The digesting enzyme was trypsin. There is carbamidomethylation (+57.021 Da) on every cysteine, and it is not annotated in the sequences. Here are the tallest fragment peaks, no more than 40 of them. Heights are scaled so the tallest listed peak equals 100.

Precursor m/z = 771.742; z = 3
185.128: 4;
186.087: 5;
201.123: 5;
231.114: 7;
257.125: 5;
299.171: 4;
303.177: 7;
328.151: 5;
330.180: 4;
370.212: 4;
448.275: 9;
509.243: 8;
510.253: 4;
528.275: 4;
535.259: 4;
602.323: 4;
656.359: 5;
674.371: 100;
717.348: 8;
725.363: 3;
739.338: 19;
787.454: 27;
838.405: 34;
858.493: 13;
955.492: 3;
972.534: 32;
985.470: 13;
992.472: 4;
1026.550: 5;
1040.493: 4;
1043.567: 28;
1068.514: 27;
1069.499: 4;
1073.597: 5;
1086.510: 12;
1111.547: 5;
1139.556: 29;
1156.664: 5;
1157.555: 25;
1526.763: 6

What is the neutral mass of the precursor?
Neutral mass: 2312.204 Da; formula: (m/z − 1.00728) × 3.

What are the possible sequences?
TGHNVTEVFTAIANAIPETSLK
Match confidence: 99%

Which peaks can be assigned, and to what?
448.275	y4
674.371	y6
787.454	y7
858.493	y8
972.534	y9
1043.567	y10
1156.664	y11
509.243	b5
739.338	b7
838.405	b8
985.470	b9
1086.510	b10
1157.555	b11
1526.763	b15
656.359	y6-H2O
1026.550	y10-NH3
1068.514	b10-H2O
1069.499	b10-NH3
1139.556	b11-H2O
185.128	int(AI)
186.087	int(AN)
201.123	int(VT)
257.125	int(ANA)
299.171	int(IAN)
328.151	int(PET)

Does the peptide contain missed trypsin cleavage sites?
Zero missed sites.

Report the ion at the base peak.
It is y6 at m/z 674.371: the last 6 residues (PETSLK), charge 1+.